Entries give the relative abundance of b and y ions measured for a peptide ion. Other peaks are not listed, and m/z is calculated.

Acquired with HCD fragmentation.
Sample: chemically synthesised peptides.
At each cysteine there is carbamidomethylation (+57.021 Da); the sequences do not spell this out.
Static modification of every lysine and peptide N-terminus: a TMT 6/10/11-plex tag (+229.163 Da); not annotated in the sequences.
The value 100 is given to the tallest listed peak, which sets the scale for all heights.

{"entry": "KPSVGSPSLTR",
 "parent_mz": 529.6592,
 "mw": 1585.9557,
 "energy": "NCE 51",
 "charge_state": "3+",
 "data": [[175.1190, 100, "y_1"], [276.1666, 9, "y_2"], [294.2177, 14, "b_1(2+)"], [386.2601, 26, "b_3(2+)"], [389.2507, 7, "y_3"], [435.7943, 13, "b_4(2+)"], [464.3050, 39, "b_5(2+)"], [476.2827, 11, "y_4"], [507.8210, 28, "b_6(2+)"], [573.3355, 19, "y_5"], [587.4281, 27, "b_1"], [599.8635, 2, "b_8(2+)"], [660.3675, 5, "y_6"], [684.4809, 3, "b_2"], [717.3890, 17, "y_7"], [771.5129, 4, "b_3"], [816.4574, 5, "y_8"], [903.4894, 9, "y_9"], [927.6028, 4, "b_5"], [1000.5422, 23, "y_10"], [1014.6348, 4, "b_6"]]}

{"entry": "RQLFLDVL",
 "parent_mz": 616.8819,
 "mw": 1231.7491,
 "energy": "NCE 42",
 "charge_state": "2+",
 "data": [[132.1019, 5, "y_1"], [231.1703, 4, "y_2"], [386.2713, 6, "b_1"], [387.7448, 16, "b_4(2+)"], [444.2869, 10, "b_5(2+)"], [501.8003, 100, "b_6(2+)"], [514.3299, 2, "b_2"], [551.3345, 2, "b_7(2+)"], [627.4139, 4, "b_3"], [774.4824, 7, "b_4"], [887.5665, 2, "b_5"], [1002.5934, 11, "b_6"]]}

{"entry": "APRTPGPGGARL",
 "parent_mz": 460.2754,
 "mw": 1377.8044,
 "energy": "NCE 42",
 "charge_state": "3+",
 "data": [[132.1019, 8, "y_1"], [277.6842, 53, "b_3(2+)"], [285.6715, 20, "y_6(2+)"], [288.2030, 3, "y_2"], [301.2073, 100, "b_1"], [328.2081, 8, "b_4(2+)"], [362.7086, 7, "y_8(2+)"], [398.2601, 4, "b_2"], [405.2452, 22, "b_6(2+)"], [413.2325, 2, "y_9(2+)"], [416.2616, 7, "y_4"], [473.2831, 30, "y_5"], [482.2823, 11, "b_8(2+)"], [510.7930, 39, "b_9(2+)"], [539.8094, 11, "y_11(2+)"], [546.3116, 20, "b_10(2+)"], [570.3358, 35, "y_6"], [627.3573, 41, "y_7"], [724.4100, 42, "y_8"], [825.4577, 7, "y_9"]]}